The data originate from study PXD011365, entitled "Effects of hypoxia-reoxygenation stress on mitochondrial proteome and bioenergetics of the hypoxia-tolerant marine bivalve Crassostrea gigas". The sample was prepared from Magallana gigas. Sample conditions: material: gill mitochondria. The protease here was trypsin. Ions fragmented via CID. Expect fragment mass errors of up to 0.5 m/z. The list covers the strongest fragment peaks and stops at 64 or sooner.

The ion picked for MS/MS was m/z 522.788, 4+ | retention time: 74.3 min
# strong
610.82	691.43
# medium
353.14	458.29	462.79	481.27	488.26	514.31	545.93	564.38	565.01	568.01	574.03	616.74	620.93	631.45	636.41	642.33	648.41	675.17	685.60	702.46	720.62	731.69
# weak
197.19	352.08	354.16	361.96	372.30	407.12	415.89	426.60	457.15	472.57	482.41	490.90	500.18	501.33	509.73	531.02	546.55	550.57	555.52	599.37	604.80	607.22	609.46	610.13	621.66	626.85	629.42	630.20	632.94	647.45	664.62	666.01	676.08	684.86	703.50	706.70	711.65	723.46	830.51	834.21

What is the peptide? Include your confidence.
QIQEKLEEFIQALNKEK
Est. probability: 99%

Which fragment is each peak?
y(10)^2+	610.82
y(11)^2+	675.17
b(10)-H2O^2+	620.93
y(14)-H2O^3+ or y(14)-NH3^3+	568.01
y(15)^3+	616.74
y(6)	702.46
b(12)-H2O^2+	720.62
y(9)^2+	545.93
b(4)-H2O	481.27
y(5)	631.45
y(6) iso1	703.50
y(7)	830.51

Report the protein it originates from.
Dynamin-like GTPase OPA1, mitochondrial (CGI_10012557, K1QAA1), residues 977 to 993 (shared; other genes: 5).